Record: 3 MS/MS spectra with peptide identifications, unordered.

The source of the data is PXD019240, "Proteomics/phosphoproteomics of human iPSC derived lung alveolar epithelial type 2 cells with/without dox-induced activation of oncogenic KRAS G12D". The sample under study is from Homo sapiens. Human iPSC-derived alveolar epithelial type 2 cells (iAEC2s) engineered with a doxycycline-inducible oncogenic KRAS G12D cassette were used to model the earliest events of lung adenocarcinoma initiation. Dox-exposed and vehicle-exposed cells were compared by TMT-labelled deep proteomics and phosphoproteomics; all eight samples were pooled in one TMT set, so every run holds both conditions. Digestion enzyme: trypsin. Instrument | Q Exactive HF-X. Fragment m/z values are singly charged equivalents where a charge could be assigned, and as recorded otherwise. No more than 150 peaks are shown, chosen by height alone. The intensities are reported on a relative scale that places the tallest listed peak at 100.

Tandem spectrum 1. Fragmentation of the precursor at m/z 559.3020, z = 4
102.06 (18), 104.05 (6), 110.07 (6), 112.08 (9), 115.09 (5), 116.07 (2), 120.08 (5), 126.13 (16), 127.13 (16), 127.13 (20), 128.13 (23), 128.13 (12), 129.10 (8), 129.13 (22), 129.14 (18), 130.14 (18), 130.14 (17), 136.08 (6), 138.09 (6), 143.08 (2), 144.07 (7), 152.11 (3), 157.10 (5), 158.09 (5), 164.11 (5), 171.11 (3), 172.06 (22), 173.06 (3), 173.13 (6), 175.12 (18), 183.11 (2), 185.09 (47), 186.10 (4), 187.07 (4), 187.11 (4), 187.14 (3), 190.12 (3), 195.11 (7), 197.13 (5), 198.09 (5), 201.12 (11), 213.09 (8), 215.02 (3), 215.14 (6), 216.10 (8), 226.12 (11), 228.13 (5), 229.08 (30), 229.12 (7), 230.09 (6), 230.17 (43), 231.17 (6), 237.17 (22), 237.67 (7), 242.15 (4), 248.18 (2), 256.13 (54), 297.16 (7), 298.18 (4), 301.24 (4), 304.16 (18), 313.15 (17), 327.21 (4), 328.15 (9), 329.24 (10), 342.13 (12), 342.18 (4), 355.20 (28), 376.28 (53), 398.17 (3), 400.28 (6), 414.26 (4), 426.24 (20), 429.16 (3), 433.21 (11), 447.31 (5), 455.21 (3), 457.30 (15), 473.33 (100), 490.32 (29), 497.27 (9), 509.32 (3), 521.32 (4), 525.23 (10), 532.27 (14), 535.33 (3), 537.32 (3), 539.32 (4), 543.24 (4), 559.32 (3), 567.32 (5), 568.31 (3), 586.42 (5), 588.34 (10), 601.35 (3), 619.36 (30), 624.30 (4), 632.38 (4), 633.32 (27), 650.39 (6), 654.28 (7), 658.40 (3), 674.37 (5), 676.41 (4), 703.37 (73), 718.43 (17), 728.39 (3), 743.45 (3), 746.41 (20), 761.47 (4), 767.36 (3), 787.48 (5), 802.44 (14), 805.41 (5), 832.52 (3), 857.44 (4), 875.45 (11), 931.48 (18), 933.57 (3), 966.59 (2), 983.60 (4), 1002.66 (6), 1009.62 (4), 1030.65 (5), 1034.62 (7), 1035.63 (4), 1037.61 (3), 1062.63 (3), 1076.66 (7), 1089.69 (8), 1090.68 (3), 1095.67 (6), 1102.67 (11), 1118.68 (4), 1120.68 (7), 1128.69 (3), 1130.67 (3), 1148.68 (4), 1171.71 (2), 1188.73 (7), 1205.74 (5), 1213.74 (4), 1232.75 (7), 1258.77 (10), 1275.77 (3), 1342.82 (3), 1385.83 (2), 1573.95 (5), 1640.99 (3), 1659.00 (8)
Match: (ac)-AAAVAAAGAGEPQSPDELLPK(tmt), 0.90
Peak annotations: y2 = 473.33 | b3 = 256.13 | y1 = 376.28 | b2 = 185.09 | cleaved tag = 230.17 | b4 = 355.20 | reporter ion = 128.13 | y2²⁺ = 237.17 | reporter ion = 129.13 | b5 = 426.24 | reporter ion = 127.13 | reporter ion = 129.14 | reporter ion = 130.14 | E immonium = 102.06 | reporter ion = 130.14 | internal PQS = 313.15 | reporter ion = 126.13 | reporter ion = 127.13 | internal PDE = 342.13 | reporter ion = 128.13 | internal PQSPD = 525.23 | b6 = 497.27 | internal PQSPDE = 654.28 | y2²⁺+i = 237.67 | cleaved tag+i = 231.17 | a3 = 228.13 | a2 = 157.10 | y3 = 586.42 | internal AAV = 242.15 | b2+i = 186.10 | a4 = 327.21 | internal PDEL = 455.21 | internal SPDE = 429.16 | b7 = 568.31

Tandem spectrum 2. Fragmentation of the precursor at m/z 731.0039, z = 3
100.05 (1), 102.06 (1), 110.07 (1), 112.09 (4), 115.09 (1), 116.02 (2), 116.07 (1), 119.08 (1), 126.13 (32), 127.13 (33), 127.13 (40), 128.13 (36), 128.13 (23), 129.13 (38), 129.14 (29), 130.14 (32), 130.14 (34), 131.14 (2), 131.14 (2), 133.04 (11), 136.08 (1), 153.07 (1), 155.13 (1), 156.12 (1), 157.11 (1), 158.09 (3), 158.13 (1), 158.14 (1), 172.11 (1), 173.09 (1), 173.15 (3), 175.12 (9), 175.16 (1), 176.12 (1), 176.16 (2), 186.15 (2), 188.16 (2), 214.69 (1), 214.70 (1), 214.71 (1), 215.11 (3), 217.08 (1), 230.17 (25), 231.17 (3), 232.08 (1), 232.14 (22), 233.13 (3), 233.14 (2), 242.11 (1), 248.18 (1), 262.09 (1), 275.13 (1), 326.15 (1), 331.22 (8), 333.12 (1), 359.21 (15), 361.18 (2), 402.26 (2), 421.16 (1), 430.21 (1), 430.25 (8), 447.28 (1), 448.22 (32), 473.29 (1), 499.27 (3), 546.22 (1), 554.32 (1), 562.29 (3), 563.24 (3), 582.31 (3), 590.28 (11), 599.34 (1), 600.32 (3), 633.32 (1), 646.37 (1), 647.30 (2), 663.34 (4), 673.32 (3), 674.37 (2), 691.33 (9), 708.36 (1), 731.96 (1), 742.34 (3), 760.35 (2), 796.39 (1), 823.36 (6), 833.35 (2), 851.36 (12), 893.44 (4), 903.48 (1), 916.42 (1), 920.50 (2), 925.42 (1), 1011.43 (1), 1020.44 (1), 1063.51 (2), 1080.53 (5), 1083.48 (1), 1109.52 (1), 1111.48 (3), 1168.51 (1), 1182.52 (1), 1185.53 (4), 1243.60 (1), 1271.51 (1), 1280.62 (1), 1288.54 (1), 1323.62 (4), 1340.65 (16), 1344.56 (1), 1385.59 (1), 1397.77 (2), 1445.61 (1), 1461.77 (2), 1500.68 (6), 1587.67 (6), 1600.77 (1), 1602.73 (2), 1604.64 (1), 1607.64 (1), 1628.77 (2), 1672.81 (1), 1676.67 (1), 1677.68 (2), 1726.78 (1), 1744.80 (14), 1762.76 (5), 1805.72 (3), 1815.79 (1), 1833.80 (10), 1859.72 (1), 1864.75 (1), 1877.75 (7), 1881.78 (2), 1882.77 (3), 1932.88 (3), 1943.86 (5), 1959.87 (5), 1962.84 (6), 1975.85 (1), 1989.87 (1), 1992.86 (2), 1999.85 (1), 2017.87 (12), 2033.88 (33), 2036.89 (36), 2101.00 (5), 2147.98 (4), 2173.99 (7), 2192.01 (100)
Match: (tmt)-EAC(cam)TC(cam)PYC(cam)K(tmt)DSEGR, 0.99
Peak annotations: reporter ion = 127.13 | reporter ion = 129.13 | reporter ion = 128.13 | reporter ion = 130.14 | reporter ion = 127.13 | reporter ion = 130.14 | reporter ion = 126.13 | y4 = 448.22 | reporter ion = 129.14 | cleaved tag = 230.17 | reporter ion = 128.13 | y2 = 232.14 | y9 = 1340.65 | b1 = 359.21 | b5 = 851.36 | b3 = 590.28 | C(cam) immonium = 133.04 | y1 = 175.12 | b4 = 691.33 | a1 = 331.22 | b2 = 430.25 | a5 = 823.36 | y10 = 1500.68 | y7 = 1080.53 | b12 = 1959.87 | y9-NH3 = 1323.62 | internal PYC(cam)K(tmt)D = 893.44 | a4 = 663.34 | R-NH3 immonium = 112.09 | y2-NH3 = 215.11 | b4-H2O = 673.32 | y1-NH3 = 158.09 | cleaved tag+i = 231.17 | b7 = 1111.48 | a3 = 562.29 | y5 = 563.24 | y2+i = 233.14 | y6 = 920.50 | a2 = 402.26 | reporter ion = 131.14 | y7-NH3 = 1063.51 | y3 = 361.18 | b5-H2O = 833.35 | reporter ion = 131.14 | b9 = 1628.77 | internal C(cam)K(tmt)D = 633.32 | b13-NH3 = 1999.85 | a7 = 1083.48 | b8 = 1271.51 | internal C(cam)PY = 421.16 | y1-H2O = 157.11 | y8 = 1243.60 | y4-H2O = 430.21 | a9 = 1600.77 | E immonium = 102.06 | y5-NH3 = 546.22 | y1+i = 176.12 | Y immonium = 136.08 | y6-NH3 = 903.48 | internal YC(cam)K(tmt)D = 796.39 | internal AC(cam)T = 333.12 | b10-NH3 = 1726.78

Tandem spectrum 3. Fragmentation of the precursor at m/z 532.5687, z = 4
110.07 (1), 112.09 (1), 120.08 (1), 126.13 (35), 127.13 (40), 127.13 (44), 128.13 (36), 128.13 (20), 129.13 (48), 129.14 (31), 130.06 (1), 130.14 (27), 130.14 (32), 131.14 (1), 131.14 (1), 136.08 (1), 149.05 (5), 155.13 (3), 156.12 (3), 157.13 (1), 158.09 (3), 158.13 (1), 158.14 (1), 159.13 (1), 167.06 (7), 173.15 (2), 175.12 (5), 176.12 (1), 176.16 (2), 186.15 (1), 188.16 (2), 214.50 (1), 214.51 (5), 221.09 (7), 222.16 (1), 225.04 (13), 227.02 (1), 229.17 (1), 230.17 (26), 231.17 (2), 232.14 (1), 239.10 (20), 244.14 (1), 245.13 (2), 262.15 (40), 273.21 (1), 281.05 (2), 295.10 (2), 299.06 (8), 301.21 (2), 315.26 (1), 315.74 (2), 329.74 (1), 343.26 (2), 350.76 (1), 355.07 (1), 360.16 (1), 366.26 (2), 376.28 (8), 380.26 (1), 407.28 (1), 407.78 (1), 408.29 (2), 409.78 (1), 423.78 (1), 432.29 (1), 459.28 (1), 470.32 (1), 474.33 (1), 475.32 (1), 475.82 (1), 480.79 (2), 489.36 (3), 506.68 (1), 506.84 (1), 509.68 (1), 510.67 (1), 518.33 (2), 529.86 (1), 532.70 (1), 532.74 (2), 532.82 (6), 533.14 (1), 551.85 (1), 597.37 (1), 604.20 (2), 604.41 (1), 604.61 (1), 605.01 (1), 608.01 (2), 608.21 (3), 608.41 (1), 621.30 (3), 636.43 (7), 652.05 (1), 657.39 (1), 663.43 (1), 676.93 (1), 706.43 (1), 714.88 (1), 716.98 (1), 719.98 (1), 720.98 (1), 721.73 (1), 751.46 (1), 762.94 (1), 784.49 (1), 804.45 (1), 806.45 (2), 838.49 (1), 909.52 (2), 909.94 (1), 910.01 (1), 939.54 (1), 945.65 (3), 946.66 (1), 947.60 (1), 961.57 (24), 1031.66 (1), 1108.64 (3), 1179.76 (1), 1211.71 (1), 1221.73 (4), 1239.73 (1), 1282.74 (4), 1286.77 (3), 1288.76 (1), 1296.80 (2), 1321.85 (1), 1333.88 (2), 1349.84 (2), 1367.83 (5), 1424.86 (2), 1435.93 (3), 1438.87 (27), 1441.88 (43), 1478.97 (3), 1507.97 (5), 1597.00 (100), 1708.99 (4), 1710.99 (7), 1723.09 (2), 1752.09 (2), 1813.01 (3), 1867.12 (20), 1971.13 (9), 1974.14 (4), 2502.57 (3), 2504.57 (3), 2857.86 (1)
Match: (tmt)-IK(tmt)NYK(tmt)TAPFDSR, 0.90
Peak annotations: reporter ion = 129.13 | reporter ion = 127.13 | reporter ion = 127.13 | y2 = 262.15 | reporter ion = 128.13 | reporter ion = 126.13 | reporter ion = 130.14 | reporter ion = 129.14 | reporter ion = 130.14 | cleaved tag = 230.17 | reporter ion = 128.13 | y1 = 175.12 | b6 = 1435.93 | y5 = 621.30 | y1-NH3 = 158.09 | y2-NH3 = 245.13 | cleaved tag+i = 231.17 | b1 = 343.26 | y3-NH3 = 360.16 | R-NH3 immonium = 112.09 | F immonium = 120.08 | reporter ion = 131.14 | a1 = 315.26 | reporter ion = 131.14 | b3²⁺ = 407.78 | y2-H2O = 244.14 | b2²⁺ = 350.76 | Y immonium = 136.08 | y1+i = 176.12